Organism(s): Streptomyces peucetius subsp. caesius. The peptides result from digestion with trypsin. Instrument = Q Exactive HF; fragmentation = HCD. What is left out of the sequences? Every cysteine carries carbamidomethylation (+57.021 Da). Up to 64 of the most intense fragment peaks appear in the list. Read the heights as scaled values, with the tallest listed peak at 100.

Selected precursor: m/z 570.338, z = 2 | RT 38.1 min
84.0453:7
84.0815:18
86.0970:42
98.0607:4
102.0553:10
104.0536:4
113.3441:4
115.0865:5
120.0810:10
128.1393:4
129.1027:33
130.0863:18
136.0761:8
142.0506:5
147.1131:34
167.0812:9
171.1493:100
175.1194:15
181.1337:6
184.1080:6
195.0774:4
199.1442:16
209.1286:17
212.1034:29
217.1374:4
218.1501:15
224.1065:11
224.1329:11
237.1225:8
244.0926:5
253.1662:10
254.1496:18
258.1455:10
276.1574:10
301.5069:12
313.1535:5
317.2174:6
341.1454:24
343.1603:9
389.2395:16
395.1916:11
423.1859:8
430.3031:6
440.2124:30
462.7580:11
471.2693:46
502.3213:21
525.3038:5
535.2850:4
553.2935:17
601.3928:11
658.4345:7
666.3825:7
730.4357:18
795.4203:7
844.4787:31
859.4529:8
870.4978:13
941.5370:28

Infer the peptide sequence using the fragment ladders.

The 2+ precursor ion, m/z 570.338, has neutral mass 1138.661 Da.

In the y series, reading runs from the C-terminus and begins at water plus a proton (19.018):
y1 147.1131: +128.0953 = K
y2 276.1574: +129.0443 = E
y3 389.2395: +113.0821 = L/I
y4 502.3213: +113.0818 = L/I
y5 601.3928: +99.0715 = V
y6 730.4357: +129.0429 = E
y7 844.4787: +114.0430 = N
y8 941.5370: +97.0583 = P
Intact peptide (MH+) less the final y ion: 198.13 = possibly V + V

These singly charged ions give only part of the sequence: <198.13>PNEVLLEK. I and L are not distinguished.

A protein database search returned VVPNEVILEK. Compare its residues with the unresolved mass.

198.13: VV, 198.137 by calculation
The peptide's calculated mass is 1138.660 Da.

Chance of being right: 99%
Assignments:
84.0453 imm E-H2O
84.0815 imm K-NH3
86.0970 imm L/I
102.0553 imm E
129.1027 y1-H2O
130.0863 y1-NH3
147.1131 y1
171.1493 a2
181.1337 b2-H2O
184.1080 PN-CO internal
199.1442 b2
212.1034 PN internal
244.0926 NE internal
258.1455 y2-H2O
276.1574 y2
341.1454 PNE internal
343.1603 NEV internal
389.2395 y3
440.2124 VPNE internal
462.7580 y8-NH3 2+
471.2693 y8 2+
502.3213 y4
601.3928 y5
666.3825 PNEVIL internal
730.4357 y6
844.4787 y7
941.5370 y8